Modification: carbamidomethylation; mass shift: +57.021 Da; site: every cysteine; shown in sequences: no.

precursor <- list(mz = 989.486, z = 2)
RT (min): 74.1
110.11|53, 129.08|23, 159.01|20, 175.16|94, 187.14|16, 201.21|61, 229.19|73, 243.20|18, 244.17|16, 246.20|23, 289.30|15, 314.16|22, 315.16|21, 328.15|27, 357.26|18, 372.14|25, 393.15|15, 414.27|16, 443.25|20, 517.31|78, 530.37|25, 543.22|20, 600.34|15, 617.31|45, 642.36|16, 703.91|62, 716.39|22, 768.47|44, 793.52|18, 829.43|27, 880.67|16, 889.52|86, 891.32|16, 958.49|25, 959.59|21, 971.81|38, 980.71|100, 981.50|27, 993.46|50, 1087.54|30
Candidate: AELEEYREELVSHFAR (confidence 99%)
Molecular formula: C87H132N24O29
Share of listed intensity explained: 60%
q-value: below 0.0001
Peak labels:
y1: 175.16
y2: 246.20
y3: 393.15
y4: 530.37
y5: 617.31
y6: 716.39
y7: 829.43
y8: 958.49
y9: 1087.54
y11++: 703.91
y12++: 768.47
y14++: 889.52
b2: 201.21
b3: 314.16
b4: 443.25
b7: 891.32
b13++: 793.52
y5-NH3: 600.34
y14-H2O++: 880.67
p-H2O++: 980.71
imm. H: 110.11

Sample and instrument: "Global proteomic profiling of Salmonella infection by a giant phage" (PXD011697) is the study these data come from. Recorded for this sample: organism: Salmonella enterica serovar Typhimurium; material: cells; medium: M9CA medium with glucose. Peptides were produced with trypsin as the protease. Spectrometer: Orbitrap Fusion Lumos. Fragment masses are of low resolution, good to about 0.5 m/z.